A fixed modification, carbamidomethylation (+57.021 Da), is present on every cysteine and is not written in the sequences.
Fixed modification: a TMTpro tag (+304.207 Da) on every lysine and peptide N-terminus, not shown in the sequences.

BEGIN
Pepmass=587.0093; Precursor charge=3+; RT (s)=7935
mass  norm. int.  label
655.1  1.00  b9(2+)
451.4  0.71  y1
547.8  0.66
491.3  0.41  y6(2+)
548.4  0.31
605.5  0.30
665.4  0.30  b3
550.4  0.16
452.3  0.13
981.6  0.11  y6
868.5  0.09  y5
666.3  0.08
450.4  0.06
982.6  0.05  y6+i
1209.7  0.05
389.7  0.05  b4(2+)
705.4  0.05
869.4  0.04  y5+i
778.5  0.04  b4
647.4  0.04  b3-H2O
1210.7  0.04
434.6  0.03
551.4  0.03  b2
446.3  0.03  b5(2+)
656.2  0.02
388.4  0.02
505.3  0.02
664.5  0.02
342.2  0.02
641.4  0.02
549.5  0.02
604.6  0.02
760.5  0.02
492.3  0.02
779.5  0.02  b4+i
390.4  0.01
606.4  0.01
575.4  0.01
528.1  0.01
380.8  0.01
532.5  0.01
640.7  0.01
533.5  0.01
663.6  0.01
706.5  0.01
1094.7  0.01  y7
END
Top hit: M(+15.99)VNILMANTK
P(correct): 95%
Lower-ranked matches: n/a
Calculated monoisotopic mass: 1758.0029 Da; Explained intensity: 57%; Bond coverage: 5 of 9; Source protein: TOG array regulator of axonemal microtubules protein 2 (TOGARAM2, Q6ZUX3); Position in protein: 677-686; Neutral mass: 1758.006 Da

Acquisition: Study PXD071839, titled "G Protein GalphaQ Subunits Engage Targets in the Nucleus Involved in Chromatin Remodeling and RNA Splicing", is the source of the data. Sample: Homo sapiens. Sample details: strain: HEK293A; material: cells; extract: streptavidin pulldown of biotinylated proteins; multiplexed conditions: Galphaq(Q209L)-TurboID, Galphaq(wild type)-TurboID, TurboID-CaaX control. The protease used was trypsin. The fragmentation method was CID, and the measurements were made on Orbitrap Fusion. Low-resolution MS/MS; allow 0.5 m/z on fragment masses.